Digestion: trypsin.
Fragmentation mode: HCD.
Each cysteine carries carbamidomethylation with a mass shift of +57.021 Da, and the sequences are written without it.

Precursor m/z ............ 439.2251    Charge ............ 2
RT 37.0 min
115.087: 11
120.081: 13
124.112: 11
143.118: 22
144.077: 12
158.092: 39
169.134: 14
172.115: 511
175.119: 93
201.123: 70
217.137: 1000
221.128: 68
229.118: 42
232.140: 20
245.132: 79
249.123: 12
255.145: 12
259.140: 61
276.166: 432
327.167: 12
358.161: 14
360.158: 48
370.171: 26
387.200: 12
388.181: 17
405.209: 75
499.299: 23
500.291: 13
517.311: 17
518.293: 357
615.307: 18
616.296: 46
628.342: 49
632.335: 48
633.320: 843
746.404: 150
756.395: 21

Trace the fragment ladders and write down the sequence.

With m/z 439.2251 and charge 2+, the precursor has a neutral mass of 876.436 Da.

y ladder as read from the C-terminus, with water plus a proton (19.018) as the base:
y1 175.119: +156.101 = R
y2 276.166: +101.047 = T
y3 405.209: +129.043 = tentatively E
y4 518.293: +113.084 = L/I
y5 633.320: +115.027 = D
y6 746.404: +113.084 = L/I
How far from the last y ion to MH+? 131.04 = M

From a start of one proton (1.007), the b ions read from the N-terminal end:
b2 245.132: +244.125 = possibly F + P, or L/I + M (order not shown)
b3 360.158: +115.026 = D

These steps get as far as MLDL[gap 129.043]TR, leaving the gaps open. L is written for L/I.

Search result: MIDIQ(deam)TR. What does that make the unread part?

129.043 Da is Q(deam), whose residues add up to 129.043.
Its calculated mass is 876.438 Da, and the precursor gives 876.436.

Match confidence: 99%
Peaks accounted for: y1 (175.119) | y2 (276.166) | y3 (405.209) | y4 (518.293) | y5 (633.320) | y6 (746.404) | b2 (245.132) | b3 (360.158) | y1-NH3 (158.092) | y2-NH3 (259.140) | y3-H2O (387.200) | y3-NH3 (388.181) | y5-H2O (615.307) | y5-NH3 (616.296) | a2 (217.137) | int. ID-CO (201.123) | int. ID (229.118) | int. DIQ(deam) (358.161)